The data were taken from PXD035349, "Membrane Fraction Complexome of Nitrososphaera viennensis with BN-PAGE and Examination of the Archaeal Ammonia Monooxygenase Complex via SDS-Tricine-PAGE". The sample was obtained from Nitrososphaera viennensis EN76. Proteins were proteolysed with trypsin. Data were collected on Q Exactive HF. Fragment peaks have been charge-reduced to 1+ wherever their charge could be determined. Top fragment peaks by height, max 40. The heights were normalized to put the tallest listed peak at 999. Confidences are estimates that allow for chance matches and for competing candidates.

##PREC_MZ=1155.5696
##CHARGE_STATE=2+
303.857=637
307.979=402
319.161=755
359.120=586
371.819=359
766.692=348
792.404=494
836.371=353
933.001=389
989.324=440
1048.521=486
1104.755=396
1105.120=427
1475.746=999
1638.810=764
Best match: DADGITVYLQWQQSTLTAN(+0.98)GK (confidence 85%)
Mods: deamidation on N19
Share of listed intensity explained: 52%
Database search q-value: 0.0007
Source protein: Uncharacterized protein (NVIE_016740, A0A060HS03)
Position in protein: 1140-1160
Assignments: 319.161 is y3, 359.120 is b4, 792.404 is y8, 1048.521 is y10, 1475.746 is y13, 1638.810 is y14